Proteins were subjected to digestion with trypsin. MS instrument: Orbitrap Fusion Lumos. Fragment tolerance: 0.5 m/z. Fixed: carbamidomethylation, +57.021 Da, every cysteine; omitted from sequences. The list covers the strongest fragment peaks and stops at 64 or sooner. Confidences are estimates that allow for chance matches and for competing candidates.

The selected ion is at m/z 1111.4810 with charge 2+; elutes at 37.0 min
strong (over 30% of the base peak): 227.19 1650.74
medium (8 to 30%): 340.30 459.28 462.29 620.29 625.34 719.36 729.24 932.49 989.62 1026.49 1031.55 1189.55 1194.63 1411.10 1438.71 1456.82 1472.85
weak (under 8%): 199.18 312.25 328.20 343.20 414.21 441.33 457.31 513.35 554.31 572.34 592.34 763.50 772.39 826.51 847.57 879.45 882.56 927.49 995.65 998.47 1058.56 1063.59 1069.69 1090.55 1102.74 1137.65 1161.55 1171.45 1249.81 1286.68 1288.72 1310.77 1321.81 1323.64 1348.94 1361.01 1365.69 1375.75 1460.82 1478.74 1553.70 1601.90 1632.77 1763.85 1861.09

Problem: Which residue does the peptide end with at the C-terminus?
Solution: The residue is lysine (K).

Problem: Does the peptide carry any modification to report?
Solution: The answer is no.

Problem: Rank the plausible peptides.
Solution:
#1 MTPEIPDDEYVCFYPMSK - 0.99

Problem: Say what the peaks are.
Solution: b3-H2O at 312.25, b4-H2O at 441.33, b4 at 459.28, y4 at 462.29, b5-H2O at 554.31, b5 at 572.34, y5 at 625.34, y6 at 772.39, y7 at 932.49, y16²⁺ at 995.65, y8 at 1031.55, precursor-H2O²⁺ at 1102.74, y9 at 1194.63, y10 at 1323.64, y11 at 1438.71, y12 at 1553.70, y13-H2O at 1632.77, y13 at 1650.74, y14 at 1763.85

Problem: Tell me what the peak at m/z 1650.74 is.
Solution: m/z 1650.74 represents y13, namely the last 13 residues (PDDEYVCFYPMSK), charge 1+.

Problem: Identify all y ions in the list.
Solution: y4, y5, y6, y7, y8, y9, y10, y11, y12, y13, y14 and y16.